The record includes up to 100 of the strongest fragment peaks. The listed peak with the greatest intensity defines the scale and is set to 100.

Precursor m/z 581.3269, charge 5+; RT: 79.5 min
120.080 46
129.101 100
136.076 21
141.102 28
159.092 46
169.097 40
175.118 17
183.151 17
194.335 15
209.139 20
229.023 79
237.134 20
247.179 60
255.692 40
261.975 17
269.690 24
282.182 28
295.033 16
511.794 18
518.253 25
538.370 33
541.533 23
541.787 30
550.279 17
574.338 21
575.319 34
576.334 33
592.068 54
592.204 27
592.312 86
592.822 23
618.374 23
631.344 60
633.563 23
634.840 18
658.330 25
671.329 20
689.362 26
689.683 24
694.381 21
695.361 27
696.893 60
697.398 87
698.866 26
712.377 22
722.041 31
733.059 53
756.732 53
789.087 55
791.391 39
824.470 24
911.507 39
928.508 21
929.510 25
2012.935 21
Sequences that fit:
1. KKPALPALSRTTELQDELSHLRSQIA [90%]
Modified residues: none
Bonds covered: 11 of 25
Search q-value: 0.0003
Organism: Homo sapiens
Order not shown by the fragments: P3-L5, S9-E13, D16-L18, H20-L21, R22-A26
Fragment annotation: 129.101 b2++, 269.690 b5++, 282.182 internal-PAL, 538.370 b5, 574.338 y5, 634.840 y11++, 695.361 y18+++, 697.398 b13++, 698.866 y12++, 733.059 y19+++, 756.732 y20+++, 789.087 y21+++, 824.470 y7, 911.507 y8

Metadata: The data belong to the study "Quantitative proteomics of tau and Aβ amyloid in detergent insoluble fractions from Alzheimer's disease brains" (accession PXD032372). Biological source: Homo sapiens. Protein cleavage by Lys-N. Fragmentation by HCD; spectra measured on Orbitrap Eclipse.